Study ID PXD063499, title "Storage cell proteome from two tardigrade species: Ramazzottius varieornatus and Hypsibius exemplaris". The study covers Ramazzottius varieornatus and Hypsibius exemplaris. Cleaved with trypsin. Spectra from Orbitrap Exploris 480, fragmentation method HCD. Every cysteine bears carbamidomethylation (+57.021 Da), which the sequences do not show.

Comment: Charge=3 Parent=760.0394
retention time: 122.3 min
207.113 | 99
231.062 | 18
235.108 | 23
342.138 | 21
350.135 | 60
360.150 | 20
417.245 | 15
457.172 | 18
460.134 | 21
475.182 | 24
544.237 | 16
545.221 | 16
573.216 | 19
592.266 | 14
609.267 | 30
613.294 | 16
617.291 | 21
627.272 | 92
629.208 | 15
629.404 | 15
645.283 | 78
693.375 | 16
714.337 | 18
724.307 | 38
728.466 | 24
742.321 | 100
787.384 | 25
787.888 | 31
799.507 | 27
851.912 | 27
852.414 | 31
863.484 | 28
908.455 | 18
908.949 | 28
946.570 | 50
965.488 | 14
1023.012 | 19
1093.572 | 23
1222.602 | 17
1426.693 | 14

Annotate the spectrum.
207.113: a2
235.108: b2
350.135: b3
693.375: y6
787.384: y14^2
787.888: y14^2 isotope
851.912: y15^2
852.414: b7
863.484: y8
908.455: y16^2
908.949: y16^2 isotope
1093.572: y10
1222.602: y11
1426.693: y13

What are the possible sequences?
SFDLIEFGFETEGLGDAFRK
Probability: 99%

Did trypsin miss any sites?
1 in total, after R19.

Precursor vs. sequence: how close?
A theoretical m/z of 760.0391 puts the error at +0.4 ppm.

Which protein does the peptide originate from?
Vitellogenin (RvY_01073-1, A0A1D1UL42, Ramazzottius varieornatus), residues 826 to 845.